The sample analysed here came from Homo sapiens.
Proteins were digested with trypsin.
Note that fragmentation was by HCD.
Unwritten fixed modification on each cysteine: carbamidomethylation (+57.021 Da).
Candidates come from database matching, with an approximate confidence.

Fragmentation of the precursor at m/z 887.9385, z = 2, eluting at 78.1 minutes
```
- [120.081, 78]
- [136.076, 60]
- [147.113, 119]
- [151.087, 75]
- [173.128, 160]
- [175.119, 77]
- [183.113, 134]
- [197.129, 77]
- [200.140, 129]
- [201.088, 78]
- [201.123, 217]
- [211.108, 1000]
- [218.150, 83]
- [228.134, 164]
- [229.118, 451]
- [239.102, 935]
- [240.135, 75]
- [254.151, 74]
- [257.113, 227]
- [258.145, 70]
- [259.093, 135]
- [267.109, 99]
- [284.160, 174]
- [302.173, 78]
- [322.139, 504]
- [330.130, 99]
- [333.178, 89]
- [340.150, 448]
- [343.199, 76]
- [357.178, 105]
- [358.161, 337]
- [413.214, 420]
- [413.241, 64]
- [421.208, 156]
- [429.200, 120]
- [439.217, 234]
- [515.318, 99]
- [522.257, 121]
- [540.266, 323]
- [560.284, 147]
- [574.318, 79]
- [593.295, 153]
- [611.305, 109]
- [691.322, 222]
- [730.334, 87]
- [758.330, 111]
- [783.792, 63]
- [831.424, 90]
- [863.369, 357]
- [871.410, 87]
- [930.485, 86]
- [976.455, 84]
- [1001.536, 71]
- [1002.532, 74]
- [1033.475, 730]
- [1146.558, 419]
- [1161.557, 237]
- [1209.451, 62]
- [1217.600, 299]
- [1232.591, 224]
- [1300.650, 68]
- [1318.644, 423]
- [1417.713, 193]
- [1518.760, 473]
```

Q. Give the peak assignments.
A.
* 147.11 = y1
* 413.21 = y3
* 560.28 = y4
* 691.32 = y5
* 863.37 = y7
* 976.46 = y8
* 1033.48 = y9
* 1146.56 = y10
* 1217.60 = y11
* 1318.64 = y12
* 1417.71 = y13
* 1518.76 = y14
* 257.11 = b2
* 358.16 = b3
* 258.15 = y2-H2O
* 239.10 = b2-H2O
* 340.15 = b3-H2O
* 439.22 = b4-H2O
* 540.27 = b5-H2O
* 611.31 = b6-H2O
* 229.12 = a2
* 173.13 = int. VT-CO
* 183.11 = int. VT-H2O
* 201.12 = int. VT
* 228.13 = int. GIG
* 267.11 = int. HE
* 284.16 = int. TVT-H2O
* 302.17 = int. TVT
* 343.20 = int. TAIG
* 120.08 = imm(F)

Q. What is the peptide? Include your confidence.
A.
  [+42.0106]-DVTVTAIGIGDMFHEK - near certain

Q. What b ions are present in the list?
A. b2 and b3.

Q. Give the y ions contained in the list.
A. y1, y3, y4, y5, y7, y8, y9, y10, y11, y12, y13 and y14.

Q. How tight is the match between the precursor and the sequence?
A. Using the theoretical m/z of 887.9376, one obtains an error of +1.0 ppm.

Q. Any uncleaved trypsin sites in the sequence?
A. None were missed.